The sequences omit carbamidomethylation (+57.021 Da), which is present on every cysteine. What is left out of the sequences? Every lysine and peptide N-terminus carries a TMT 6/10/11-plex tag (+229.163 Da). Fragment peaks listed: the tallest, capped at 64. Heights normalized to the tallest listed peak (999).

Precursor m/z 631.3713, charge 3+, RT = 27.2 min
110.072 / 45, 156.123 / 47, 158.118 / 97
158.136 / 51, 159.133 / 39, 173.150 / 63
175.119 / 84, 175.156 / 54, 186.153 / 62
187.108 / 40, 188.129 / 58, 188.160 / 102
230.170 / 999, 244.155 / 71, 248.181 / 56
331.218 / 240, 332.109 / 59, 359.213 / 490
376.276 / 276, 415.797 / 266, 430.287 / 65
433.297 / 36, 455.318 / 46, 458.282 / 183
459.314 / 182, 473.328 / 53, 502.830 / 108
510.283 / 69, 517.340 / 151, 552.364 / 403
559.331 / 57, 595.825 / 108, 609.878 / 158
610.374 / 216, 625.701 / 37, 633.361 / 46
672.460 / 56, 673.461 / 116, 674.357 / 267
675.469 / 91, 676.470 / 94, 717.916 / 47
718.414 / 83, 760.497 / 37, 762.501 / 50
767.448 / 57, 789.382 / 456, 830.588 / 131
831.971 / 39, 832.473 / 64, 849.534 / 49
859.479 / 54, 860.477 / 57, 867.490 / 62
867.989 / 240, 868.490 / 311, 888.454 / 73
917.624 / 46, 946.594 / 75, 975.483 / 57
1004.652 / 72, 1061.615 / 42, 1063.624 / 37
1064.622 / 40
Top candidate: EVTDDVSSPKK, probability 0.99
Mods: only the fixed ones
Elemental formula: C74[13C]12H145N16[15N]3O27
Matched intensity: 64%
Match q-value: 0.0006
Observed mass: 1891.092 Da
Order not fixed by the main ion series: P9-K10
Fragment assignments: {"int. VS": 187.108, "whole tag": 230.170, "a1": 331.218, "int. TDD": 332.109, "b1": 359.213, "y1": 376.276, "y3^2": 415.797, "a2": 430.287, "int. PK": 455.318, "b2": 458.282, "y4^2": 459.314, "y5^2": 502.830, "y6^2": 552.364, "b3": 559.331, "y7^2": 609.878, "y7^2+i": 610.374, "precursor-NH3^3": 625.701, "b4": 674.357, "y9^2": 717.916, "y10^2": 767.448, "b5": 789.382, "y3": 830.588, "b6": 888.454, "y4": 917.624, "b7": 975.483, "y5": 1004.652}

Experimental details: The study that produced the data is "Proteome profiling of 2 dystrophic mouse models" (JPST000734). Sample origin: Mus musculus. The protein sample was treated with trypsin for digestion. Instrument used: Q Exactive. Fragmentation used: HCD.